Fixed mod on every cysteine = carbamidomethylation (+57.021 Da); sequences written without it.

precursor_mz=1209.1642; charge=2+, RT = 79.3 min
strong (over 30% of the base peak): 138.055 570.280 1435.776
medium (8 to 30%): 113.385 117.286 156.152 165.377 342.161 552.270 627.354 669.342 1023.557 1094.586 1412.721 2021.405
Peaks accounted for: 342.161 -> b3 | 552.270 -> b5-H2O | 570.280 -> b5 | 627.354 -> y6 | 669.342 -> b6 | 1023.557 -> y10 | 1094.586 -> y11 | 1435.776 -> y14
Call: [Acetyl]-ALDLDVVLTPMLAPALDLNAPGR 35% or something else 65%

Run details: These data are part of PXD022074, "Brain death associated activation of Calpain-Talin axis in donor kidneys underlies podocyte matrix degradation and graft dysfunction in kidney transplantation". In terms of species, the sample is from Homo sapiens. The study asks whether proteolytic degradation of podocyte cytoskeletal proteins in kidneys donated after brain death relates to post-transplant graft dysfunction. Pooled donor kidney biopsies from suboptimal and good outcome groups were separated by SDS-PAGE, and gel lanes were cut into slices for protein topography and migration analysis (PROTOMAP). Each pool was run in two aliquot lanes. Peptides were generated by digestion with trypsin. These spectra were measured on Q Exactive HF.